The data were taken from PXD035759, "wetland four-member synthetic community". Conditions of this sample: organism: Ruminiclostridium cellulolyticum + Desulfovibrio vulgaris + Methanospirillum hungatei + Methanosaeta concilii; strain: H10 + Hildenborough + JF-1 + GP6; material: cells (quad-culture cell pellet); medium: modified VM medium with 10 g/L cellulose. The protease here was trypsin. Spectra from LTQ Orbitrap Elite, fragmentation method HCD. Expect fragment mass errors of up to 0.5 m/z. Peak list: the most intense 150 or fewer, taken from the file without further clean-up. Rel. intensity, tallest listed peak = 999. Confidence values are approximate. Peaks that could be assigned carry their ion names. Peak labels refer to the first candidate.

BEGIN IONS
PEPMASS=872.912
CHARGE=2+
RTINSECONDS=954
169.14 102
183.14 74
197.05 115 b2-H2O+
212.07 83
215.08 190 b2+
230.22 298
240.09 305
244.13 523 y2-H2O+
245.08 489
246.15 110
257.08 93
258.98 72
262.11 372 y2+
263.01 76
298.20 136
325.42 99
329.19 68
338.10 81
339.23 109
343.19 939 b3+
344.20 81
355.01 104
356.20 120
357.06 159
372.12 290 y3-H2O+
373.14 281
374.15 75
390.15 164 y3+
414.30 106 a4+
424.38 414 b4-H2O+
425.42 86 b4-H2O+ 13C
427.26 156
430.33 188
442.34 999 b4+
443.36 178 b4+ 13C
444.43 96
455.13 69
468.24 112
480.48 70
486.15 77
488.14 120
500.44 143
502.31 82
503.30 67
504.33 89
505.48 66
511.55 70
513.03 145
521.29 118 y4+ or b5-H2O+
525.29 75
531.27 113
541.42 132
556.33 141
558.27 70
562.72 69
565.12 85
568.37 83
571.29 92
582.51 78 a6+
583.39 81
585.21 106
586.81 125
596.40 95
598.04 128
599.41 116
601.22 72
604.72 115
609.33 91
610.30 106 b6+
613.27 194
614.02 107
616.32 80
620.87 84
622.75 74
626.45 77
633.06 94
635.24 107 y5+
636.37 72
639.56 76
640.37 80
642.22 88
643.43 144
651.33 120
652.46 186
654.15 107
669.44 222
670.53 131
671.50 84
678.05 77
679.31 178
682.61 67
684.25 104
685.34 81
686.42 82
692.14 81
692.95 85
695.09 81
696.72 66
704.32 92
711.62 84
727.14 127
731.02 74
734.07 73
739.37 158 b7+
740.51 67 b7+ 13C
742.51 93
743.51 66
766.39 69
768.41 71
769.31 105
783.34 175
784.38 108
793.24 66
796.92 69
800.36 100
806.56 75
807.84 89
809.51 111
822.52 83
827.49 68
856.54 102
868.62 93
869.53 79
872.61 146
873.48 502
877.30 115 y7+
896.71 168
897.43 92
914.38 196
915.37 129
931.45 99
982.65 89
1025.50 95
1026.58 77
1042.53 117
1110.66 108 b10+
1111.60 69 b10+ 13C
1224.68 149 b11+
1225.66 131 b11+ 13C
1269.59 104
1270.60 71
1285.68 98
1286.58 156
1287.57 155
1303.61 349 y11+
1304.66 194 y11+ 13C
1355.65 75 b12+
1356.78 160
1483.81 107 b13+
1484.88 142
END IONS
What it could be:
- ITKVPAEENQNMQQD, firm
Explained intensity: 31% | Bonds covered: 10 of 14 | Source protein: YbbR family protein (Ccel_1202, B8I0I4) | Organism: Ruminiclostridium cellulolyticum | Neutral mass: 1743.809 Da | Peptide ends: one end was not made by the enzyme | Residues the ladder does not order: I1-T2, P5-A6, N9-Q10, Q14-D15